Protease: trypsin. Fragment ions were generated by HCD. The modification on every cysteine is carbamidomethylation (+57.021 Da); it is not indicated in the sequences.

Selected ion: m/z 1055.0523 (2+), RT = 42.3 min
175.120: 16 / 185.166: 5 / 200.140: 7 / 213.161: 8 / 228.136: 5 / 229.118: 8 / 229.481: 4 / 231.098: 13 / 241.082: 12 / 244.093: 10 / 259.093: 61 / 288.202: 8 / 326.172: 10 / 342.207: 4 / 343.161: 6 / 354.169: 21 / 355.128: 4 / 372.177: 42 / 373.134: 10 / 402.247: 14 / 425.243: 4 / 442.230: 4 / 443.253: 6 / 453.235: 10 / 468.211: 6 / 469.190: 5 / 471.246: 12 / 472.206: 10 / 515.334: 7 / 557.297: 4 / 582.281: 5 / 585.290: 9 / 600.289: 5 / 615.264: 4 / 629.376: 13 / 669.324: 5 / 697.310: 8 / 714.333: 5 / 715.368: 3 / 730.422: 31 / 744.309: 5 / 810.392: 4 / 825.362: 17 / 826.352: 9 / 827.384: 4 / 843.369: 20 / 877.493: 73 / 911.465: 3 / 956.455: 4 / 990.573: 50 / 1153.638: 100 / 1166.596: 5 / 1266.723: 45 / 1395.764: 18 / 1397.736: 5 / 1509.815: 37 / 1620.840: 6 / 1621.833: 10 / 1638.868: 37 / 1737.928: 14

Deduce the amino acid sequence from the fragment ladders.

Neutral mass 2108.090 Da (precursor m/z 1055.0523, 2+).

y series, read from the C-terminus, beginning at water plus a proton (19.018):
y1 175.120: +156.102 = R
y2 288.202: +113.082 = L/I
y3 402.247: +114.045 = N
y4 515.334: +113.087 = L/I
y5 629.376: +114.042 = N
y6 730.422: +101.046 = T
y7 877.493: +147.071 = F
y8 990.573: +113.080 = L/I
y9 1153.638: +163.065 = Y
y10 1266.723: +113.085 = L/I
y11 1395.764: +129.041 = E
y12 1509.815: +114.051 = N
y13 1638.868: +129.053 = E
y14 1737.928: +99.060 = V
Last y ion to MH+: 371.17 = a gap (residues unknown)

b series, read from the N-terminus, starting from a proton (1.007):
b2 259.093: +258.086 = maybe E + E
b3 372.177: +113.084 = L/I
b4 471.246: +99.069 = V
b5 600.289: +129.043 = E
b6 714.333: +114.044 = N
b7 843.369: +129.036 = E
b8 956.455: +113.086 = L/I

So far the sequence reads [258.086 Da]LVENELYLFTNLNLR, with masses in place of the unread parts. Leu and Ile weigh the same, so both are written L.

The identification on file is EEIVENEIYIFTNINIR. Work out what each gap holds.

EE accounts for the 258.086 gap (calc. 258.085).
The whole peptide comes to 2108.079 Da, against 2108.090 measured.

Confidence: 0.99
Labelled peaks: [(175.12, "y(1)"), (288.20, "y(2)"), (402.25, "y(3)"), (515.33, "y(4)"), (629.38, "y(5)"), (730.42, "y(6)"), (877.49, "y(7)"), (990.57, "y(8)"), (1153.64, "y(9)"), (1266.72, "y(10)"), (1395.76, "y(11)"), (1509.82, "y(12)"), (1638.87, "y(13)"), (1737.93, "y(14)"), (259.09, "b(2)"), (372.18, "b(3)"), (471.25, "b(4)"), (600.29, "b(5)"), (714.33, "b(6)"), (843.37, "b(7)"), (956.46, "b(8)"), (1620.84, "y(13)-18"), (1621.83, "y(13)-17"), (241.08, "b(2)-18"), (354.17, "b(3)-18"), (453.24, "b(4)-18"), (582.28, "b(5)-18"), (697.31, "b(6)-17"), (825.36, "b(7)-18"), (826.35, "b(7)-17"), (231.10, "a(2)"), (443.25, "a(4)"), (185.17, "int(IV-28)"), (200.14, "int(NI-28)"), (213.16, "int(IV)"), (228.14, "int(NI)"), (229.12, "int(VE)"), (244.09, "int(EN)"), (343.16, "int(VEN)"), (355.13, "int(ENE-18)"), (373.13, "int(ENE)"), (472.21, "int(VENE)")]